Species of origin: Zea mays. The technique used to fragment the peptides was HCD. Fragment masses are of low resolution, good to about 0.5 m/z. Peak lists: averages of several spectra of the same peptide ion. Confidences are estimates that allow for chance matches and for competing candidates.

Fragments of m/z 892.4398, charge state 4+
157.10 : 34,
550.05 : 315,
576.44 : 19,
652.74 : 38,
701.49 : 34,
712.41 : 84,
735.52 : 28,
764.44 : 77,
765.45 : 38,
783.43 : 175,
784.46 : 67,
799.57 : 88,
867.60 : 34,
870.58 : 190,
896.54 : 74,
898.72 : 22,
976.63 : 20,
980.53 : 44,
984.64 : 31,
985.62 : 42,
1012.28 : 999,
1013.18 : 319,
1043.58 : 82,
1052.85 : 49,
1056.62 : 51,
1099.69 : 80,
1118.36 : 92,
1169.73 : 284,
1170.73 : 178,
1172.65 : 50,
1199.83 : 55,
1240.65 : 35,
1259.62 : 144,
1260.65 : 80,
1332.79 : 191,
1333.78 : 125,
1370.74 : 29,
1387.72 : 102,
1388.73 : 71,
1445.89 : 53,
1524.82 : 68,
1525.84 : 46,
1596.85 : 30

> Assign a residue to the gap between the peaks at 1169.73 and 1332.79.
The two peaks differ by 163.06; this matches tyrosine (Y), residue mass 163.06.

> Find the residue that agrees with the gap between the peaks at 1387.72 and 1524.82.
The difference is 137.10, which corresponds to histidine (H), residue mass 137.06.

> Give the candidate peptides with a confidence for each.
1) LFARPDVAIDAYIVPSQDAHQSEFIAEC[+57.0215]FTR: 0.99

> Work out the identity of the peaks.
157.10 y1-18; 550.05 b10^2; 712.41 y5; 783.43 y6; 784.46 y6 M+1; 799.57 b7; 870.58 b8; 896.54 y7; 1012.28 y17^2; 1043.58 y8; 1118.36 y19^2; 1169.73 b11; 1170.73 b11 M+1; 1172.65 y9; 1199.83 y20^2; 1259.62 y10; 1260.65 y10 M+1; 1332.79 b12; 1333.78 b12 M+1; 1370.74 y11-17; 1387.72 y11; 1388.73 y11 M+1; 1445.89 b13; 1524.82 y12; 1525.84 y12 M+1

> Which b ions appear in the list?
b7, b8, b10, b11, b12 and b13.